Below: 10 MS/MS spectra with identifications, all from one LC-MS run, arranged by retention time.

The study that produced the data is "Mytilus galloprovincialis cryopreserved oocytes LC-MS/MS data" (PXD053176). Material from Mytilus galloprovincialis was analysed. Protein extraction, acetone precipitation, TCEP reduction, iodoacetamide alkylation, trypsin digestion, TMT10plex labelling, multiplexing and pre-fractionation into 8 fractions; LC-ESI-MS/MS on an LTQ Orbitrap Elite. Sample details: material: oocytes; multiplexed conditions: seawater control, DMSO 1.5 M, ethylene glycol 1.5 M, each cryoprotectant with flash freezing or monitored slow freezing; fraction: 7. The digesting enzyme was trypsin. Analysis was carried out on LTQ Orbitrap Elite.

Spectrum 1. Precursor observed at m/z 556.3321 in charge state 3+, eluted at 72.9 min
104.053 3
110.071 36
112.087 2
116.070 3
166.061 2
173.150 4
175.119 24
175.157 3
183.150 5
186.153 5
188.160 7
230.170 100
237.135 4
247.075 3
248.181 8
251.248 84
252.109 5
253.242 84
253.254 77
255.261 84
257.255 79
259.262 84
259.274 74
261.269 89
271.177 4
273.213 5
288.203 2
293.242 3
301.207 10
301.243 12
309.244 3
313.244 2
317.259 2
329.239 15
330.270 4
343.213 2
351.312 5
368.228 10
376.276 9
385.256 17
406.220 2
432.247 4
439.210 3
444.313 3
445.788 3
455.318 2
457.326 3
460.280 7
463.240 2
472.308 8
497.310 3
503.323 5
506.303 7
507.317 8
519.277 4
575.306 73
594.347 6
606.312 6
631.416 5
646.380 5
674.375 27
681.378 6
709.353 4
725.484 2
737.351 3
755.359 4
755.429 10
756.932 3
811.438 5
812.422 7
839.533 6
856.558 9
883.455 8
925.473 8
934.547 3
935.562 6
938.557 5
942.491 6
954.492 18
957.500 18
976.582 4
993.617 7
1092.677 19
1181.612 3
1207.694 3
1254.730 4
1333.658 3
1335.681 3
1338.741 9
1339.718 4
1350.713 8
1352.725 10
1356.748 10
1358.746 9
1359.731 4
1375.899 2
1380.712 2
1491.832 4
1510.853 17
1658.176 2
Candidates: {"[+229.1629]-VMDVHNK[+229.1629]PLR": "90%"}
Peak identities: {"imm. M": 104.053, "imm. H": 110.071, "imm. R-NH3": 112.087, "y1+": 175.119, "whole tag": 230.170, "y2-NH3+": 271.177, "y2+": 288.203, "a1+": 301.243, "b1+": 329.239, "y3-NH3+": 368.228, "y3+": 385.256, "b5++": 406.220, "b2+": 460.280, "b6++": 463.240, "y6++": 497.310, "b3+": 575.306, "a4+": 646.380, "b4+": 674.375, "y4-NH3+": 725.484, "b5+": 811.438, "y5-NH3+": 839.533, "y5+": 856.558, "b6+": 925.473, "y6-NH3+": 976.582, "y6+": 993.617, "y7+": 1092.677, "y9+": 1338.741}

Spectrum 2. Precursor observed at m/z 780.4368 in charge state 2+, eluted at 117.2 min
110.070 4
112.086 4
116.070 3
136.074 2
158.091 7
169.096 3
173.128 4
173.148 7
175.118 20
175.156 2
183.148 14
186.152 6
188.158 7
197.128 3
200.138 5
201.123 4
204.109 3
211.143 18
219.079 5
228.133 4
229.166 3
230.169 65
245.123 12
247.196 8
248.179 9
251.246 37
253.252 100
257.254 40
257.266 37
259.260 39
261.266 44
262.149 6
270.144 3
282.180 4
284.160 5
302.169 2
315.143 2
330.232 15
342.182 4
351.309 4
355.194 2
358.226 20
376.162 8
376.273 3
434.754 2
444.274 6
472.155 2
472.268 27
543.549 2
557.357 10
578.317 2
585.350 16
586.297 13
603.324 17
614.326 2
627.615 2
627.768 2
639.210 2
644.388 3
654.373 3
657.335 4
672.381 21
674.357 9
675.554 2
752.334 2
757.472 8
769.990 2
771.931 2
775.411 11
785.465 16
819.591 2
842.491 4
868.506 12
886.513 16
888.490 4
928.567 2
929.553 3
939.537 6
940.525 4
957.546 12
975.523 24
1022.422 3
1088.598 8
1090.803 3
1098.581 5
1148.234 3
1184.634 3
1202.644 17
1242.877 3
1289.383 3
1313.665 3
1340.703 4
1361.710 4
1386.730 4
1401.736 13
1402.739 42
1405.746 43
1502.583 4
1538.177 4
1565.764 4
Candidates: {"[+229.1629]-QNISLTAPIMSR": "99%"}
Peak identities: {"imm. R-NH3": 112.086, "y1-NH3+": 158.091, "y1+": 175.118, "whole tag": 230.169, "y2-NH3+": 245.123, "y2+": 262.149, "internal-TAP": 270.144, "internal-API": 282.180, "internal-SLT-H2O": 284.160, "internal-SLT": 302.169, "a1+": 330.232, "internal-PIM": 342.182, "b1+": 358.226, "y3-NH3+": 376.162, "a2+": 444.274, "b2+": 472.268, "a3+": 557.357, "b3+": 585.350, "y5-NH3+": 586.297, "y5+": 603.324, "a4+": 644.388, "b4-H2O+": 654.373, "y6-NH3+": 657.335, "b4+": 672.381, "y6+": 674.357, "a5+": 757.472, "y7+": 775.411, "b5+": 785.465, "b6-H2O+": 868.506, "b6+": 886.513, "y8+": 888.490, "a7+": 929.553, "b7-H2O+": 939.537, "b7-NH3+": 940.525, "b7+": 957.546, "y9+": 975.523, "y10+": 1088.598, "y11-H2O+": 1184.634, "y11+": 1202.644}

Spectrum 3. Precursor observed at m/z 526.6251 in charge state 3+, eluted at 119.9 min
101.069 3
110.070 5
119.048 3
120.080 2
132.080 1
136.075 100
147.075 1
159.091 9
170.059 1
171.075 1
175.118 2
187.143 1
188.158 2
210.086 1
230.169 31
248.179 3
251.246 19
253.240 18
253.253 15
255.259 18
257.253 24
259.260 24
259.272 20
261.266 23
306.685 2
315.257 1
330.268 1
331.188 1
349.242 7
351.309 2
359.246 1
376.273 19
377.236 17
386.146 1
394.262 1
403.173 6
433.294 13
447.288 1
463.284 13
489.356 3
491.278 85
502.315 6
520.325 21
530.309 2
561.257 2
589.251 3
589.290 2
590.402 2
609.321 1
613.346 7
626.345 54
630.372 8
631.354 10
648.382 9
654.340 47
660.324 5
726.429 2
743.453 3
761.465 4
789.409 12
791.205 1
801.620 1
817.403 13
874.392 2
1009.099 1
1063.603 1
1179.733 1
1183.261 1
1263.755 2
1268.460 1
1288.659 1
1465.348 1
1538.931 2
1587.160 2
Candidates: {"[+229.1629]-FNYYLQSGK[+229.1629]": "99%"}
Peak identities: {"imm. Q": 101.069, "imm. F": 120.080, "imm. Y": 136.075, "whole tag": 230.169, "a1+": 349.242, "y1-NH3+": 359.246, "y1+": 376.273, "b1+": 377.236, "y2+": 433.294, "a2+": 463.284, "b2+": 491.278, "y3-H2O+": 502.315, "y3+": 520.325, "a3+": 626.345, "y4-H2O+": 630.372, "y4-NH3+": 631.354, "y4+": 648.382, "b3+": 654.340, "y5-H2O+": 743.453, "y5+": 761.465, "a4+": 789.409, "b4+": 817.403}

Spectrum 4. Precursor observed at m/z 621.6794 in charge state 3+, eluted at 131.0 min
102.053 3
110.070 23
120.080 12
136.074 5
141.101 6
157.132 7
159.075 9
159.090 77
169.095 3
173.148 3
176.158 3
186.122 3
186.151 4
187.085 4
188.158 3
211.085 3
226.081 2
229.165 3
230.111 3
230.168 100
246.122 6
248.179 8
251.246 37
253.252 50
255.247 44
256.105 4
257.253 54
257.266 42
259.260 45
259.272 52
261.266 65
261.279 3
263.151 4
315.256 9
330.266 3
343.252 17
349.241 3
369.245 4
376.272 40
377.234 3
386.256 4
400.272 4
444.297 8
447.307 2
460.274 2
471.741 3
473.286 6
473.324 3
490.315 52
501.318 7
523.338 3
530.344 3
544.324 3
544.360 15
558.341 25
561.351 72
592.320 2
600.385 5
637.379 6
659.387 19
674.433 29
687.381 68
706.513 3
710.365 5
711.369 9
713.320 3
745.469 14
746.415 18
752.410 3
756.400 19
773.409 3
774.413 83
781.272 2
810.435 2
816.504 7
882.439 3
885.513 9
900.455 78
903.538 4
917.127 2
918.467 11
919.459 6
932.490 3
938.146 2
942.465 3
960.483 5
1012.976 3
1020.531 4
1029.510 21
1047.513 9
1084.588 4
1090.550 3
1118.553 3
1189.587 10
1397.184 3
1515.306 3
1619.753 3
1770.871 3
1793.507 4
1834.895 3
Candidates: {"[+229.1629]-ITGGESWSAALANK[+229.1629]": "99%"}
Peak identities: {"imm. E": 102.053, "internal-TG": 159.075, "imm. W": 159.090, "internal-SAA": 230.111, "whole tag": 230.168, "a1+": 315.256, "b1+": 343.252, "y1+": 376.272, "b2+": 444.297, "y2-NH3+": 473.286, "a3+": 473.324, "y2+": 490.315, "b3+": 501.318, "a4+": 530.344, "y3-NH3+": 544.324, "b4+": 558.341, "y3+": 561.351, "a5+": 659.387, "y4+": 674.433, "b5+": 687.381, "y12++": 710.365, "y5+": 745.469, "a6+": 746.415, "b6-H2O+": 756.400, "b6+": 774.413, "y6+": 816.504, "y7+": 903.538, "a7+": 932.490, "b7+": 960.483, "b8-H2O+": 1029.510, "b8+": 1047.513, "b9+": 1118.553, "b10+": 1189.587}

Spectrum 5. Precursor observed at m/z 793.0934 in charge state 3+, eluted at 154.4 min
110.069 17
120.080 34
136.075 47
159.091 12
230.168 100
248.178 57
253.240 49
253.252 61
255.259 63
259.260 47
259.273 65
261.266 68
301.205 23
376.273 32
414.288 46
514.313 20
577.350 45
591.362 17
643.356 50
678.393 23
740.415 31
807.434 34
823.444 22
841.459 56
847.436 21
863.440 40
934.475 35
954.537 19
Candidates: {"[+229.1629]-AIYYTLNQFNIESSQK[+229.1629]": "99%"}
Peak identities: {"imm. F": 120.080, "imm. Y": 136.075, "whole tag": 230.168, "b1+": 301.205, "y1+": 376.273, "b2+": 414.288, "b3+": 577.350, "y3+": 591.362, "y4+": 678.393, "b4+": 740.415, "y5+": 807.434, "b5-H2O+": 823.444, "b5+": 841.459, "b6+": 954.537}

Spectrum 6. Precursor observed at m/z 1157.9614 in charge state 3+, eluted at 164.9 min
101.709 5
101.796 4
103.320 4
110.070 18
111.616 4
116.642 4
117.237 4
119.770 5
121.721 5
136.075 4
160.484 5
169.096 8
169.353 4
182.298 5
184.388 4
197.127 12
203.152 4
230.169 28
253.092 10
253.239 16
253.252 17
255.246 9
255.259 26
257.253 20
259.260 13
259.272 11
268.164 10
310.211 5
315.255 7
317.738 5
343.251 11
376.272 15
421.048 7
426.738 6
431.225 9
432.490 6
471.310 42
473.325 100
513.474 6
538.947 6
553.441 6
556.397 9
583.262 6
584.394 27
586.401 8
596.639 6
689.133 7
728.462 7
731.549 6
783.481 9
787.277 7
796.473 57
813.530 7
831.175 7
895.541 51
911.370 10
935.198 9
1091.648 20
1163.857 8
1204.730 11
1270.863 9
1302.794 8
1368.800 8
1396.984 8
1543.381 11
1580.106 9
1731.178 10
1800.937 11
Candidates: {"[+229.1629]-LQLPDVPVIYHDNATYSTAQPAVYIPK[+229.1629]": "90%"}
Peak identities: {"imm. H": 110.070, "imm. Y": 136.075, "internal-PA": 169.096, "internal-VP": 197.127, "whole tag": 230.169, "internal-HD": 253.092, "internal-PAV": 268.164, "internal-PVI": 310.211, "a1+": 315.255, "b1+": 343.251, "y1+": 376.272, "internal-PAVY": 431.225, "b2+": 471.310, "y2+": 473.325, "a3+": 556.397, "b3+": 584.394, "y3+": 586.401, "b5+": 796.473, "b6+": 895.541, "b8+": 1091.648, "b9+": 1204.730}

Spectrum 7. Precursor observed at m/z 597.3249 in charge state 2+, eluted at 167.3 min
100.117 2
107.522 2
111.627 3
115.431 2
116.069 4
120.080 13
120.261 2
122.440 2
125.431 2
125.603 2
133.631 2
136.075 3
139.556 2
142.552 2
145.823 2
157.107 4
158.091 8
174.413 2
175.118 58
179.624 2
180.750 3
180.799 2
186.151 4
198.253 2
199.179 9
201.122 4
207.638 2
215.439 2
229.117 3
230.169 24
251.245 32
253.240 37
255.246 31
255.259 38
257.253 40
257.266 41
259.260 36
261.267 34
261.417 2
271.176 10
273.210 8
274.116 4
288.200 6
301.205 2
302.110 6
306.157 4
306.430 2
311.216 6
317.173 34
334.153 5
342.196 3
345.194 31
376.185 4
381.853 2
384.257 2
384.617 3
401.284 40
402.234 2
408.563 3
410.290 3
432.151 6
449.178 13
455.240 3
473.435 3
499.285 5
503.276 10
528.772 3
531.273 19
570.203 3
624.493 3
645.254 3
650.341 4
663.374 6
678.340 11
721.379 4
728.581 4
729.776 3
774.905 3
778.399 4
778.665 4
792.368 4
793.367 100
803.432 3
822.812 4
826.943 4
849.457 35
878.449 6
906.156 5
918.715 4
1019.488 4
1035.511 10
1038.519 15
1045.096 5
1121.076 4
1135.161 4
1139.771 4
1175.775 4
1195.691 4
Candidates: {"[+229.1629]-DWFDLIR": "95%"}
Peak identities: {"imm. F": 120.080, "y1-H2O+": 157.107, "y1-NH3+": 158.091, "y1+": 175.118, "whole tag": 230.169, "y2-NH3+": 271.176, "y2+": 288.200, "b1+": 345.194, "internal-FDL": 376.185, "y3-NH3+": 384.257, "y3+": 401.284, "internal-WFD": 449.178, "y4-NH3+": 499.285, "a2+": 503.276, "b2+": 531.273, "a3+": 650.341, "y5+": 663.374, "b3+": 678.340, "b4+": 793.367, "y6+": 849.457}

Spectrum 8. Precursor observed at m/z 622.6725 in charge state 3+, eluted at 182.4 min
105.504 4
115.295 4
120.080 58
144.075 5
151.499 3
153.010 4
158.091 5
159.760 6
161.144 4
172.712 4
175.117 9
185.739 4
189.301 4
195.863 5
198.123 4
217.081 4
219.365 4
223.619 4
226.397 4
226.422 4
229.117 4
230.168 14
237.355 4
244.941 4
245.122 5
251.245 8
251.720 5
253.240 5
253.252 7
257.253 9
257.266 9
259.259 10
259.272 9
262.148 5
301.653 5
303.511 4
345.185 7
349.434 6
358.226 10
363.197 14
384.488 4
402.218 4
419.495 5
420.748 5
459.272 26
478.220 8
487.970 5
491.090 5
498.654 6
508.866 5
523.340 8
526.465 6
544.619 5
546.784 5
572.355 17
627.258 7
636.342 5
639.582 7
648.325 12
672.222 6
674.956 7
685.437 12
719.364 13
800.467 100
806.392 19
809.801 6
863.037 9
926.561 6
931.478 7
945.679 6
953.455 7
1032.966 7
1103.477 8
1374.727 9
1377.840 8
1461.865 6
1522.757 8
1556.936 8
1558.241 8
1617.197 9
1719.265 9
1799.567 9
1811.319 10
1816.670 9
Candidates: {"[+229.1629]-QTILDIFSAGIDTSR": "99%"}
Peak identities: {"imm. F": 120.080, "y1-NH3+": 158.091, "y1+": 175.117, "internal-DT": 217.081, "internal-LD": 229.117, "whole tag": 230.168, "y2-NH3+": 245.122, "y2+": 262.148, "y3-H2O+": 345.185, "b1+": 358.226, "y3+": 363.197, "b2+": 459.272, "y4+": 478.220, "b3+": 572.355, "y6+": 648.325, "b4+": 685.437, "y7+": 719.364, "b5+": 800.467, "y8+": 806.392, "y9+": 953.455}

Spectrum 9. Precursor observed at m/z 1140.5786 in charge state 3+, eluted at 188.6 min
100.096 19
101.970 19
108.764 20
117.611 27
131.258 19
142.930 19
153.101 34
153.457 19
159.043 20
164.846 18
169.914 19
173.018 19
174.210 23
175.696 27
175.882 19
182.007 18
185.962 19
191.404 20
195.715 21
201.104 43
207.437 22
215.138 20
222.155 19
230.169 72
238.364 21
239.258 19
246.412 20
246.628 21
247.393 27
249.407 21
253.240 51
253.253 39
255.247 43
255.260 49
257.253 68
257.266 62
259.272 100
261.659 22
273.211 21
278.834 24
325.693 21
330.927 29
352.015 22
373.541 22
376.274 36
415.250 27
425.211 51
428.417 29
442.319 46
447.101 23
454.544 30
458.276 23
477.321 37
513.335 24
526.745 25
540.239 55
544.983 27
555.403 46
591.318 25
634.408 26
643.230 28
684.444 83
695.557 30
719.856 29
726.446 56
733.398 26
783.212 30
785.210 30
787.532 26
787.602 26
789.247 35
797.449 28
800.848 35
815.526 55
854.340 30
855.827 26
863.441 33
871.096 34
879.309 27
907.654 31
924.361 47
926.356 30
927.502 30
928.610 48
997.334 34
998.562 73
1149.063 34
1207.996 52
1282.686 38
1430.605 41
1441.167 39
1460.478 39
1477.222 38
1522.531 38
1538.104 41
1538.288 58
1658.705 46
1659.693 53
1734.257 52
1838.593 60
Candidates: {"[+229.1629]-LDK[+229.1629]IPLQANFYPMPSMAFIEDDSYR": "90%"}
Peak identities: {"whole tag": 230.169, "y3+": 425.211, "b2+": 458.276, "b5++": 513.335, "y4+": 540.239, "b9++": 726.446, "a3+": 787.532, "b3+": 815.526, "b4+": 928.610, "y12+": 1430.605, "y14+": 1658.705}

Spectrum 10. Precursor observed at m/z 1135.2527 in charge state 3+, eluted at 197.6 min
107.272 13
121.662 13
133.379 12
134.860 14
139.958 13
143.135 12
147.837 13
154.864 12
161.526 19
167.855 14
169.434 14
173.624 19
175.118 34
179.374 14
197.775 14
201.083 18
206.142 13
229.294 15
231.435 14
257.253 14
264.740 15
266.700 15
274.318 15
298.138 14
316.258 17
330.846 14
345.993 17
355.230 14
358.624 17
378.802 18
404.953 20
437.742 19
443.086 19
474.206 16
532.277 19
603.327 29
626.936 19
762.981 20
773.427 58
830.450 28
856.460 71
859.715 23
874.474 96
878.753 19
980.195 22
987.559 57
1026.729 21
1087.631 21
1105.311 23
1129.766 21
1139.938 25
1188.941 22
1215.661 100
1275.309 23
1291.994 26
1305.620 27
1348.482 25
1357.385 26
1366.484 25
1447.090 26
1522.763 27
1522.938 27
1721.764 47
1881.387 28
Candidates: {"[+229.1629]-TNASGLTLVEIIAGINSTDAATQLQC[+57.0215]TQGAR": "90%"}
Peak identities: {"y1+": 175.118, "internal-IIAG": 355.230, "y5+": 532.277, "b4+": 603.327, "b6+": 773.427, "b7-H2O+": 856.460, "b7+": 874.474, "b8+": 987.559, "b10+": 1215.661, "y16+": 1721.764}